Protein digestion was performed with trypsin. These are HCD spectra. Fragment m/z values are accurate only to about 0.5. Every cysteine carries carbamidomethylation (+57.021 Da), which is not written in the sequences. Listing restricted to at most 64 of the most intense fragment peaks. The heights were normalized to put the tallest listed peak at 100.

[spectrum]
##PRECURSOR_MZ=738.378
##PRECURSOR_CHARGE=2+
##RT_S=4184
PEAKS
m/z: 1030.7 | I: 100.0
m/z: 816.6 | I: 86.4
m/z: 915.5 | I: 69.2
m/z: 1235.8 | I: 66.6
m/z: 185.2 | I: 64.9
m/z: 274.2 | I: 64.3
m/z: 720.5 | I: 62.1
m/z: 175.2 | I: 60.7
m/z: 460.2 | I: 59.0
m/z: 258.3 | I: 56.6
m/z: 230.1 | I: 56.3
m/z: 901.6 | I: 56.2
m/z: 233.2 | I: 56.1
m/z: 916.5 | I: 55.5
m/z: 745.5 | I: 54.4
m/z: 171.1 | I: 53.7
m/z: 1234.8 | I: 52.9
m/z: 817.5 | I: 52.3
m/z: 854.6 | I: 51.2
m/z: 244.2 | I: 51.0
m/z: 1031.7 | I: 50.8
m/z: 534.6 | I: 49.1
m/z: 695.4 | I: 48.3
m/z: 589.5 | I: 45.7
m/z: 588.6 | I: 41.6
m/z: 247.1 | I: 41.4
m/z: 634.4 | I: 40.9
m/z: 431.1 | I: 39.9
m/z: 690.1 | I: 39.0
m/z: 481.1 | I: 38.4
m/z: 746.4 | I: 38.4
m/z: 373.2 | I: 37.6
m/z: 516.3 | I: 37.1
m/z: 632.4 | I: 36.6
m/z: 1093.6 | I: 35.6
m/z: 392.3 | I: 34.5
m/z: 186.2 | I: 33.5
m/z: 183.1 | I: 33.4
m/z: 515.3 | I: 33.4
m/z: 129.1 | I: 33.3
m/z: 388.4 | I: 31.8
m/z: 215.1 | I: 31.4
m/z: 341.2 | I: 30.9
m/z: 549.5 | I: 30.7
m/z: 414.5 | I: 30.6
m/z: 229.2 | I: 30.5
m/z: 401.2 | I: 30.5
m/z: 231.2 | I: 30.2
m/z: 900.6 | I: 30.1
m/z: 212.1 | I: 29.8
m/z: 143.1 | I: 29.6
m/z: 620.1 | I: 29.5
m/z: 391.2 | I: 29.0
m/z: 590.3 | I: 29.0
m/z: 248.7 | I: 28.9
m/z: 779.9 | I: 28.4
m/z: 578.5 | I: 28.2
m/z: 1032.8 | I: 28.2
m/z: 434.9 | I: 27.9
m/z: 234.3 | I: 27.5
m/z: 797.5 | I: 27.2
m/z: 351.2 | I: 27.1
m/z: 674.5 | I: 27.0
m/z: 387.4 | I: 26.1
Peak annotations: {"y1": 175.2, "y2": 274.2, "y3": 387.4, "y4": 516.3, "y6": 745.5, "y7": 816.6, "y8": 915.5, "y9": 1030.7, "y10++": 589.5, "y11": 1234.8, "b2": 171.1, "a2": 143.1, "y7 M+1": 817.5, "y9 M+1": 1031.7}
First choice: VAAGFDVADNEIVR [near certain]
Mods: none; Chemical formula: C64H102N18O22; Intensity explained: 29%; Backbone bonds with an ion: 11 of 13; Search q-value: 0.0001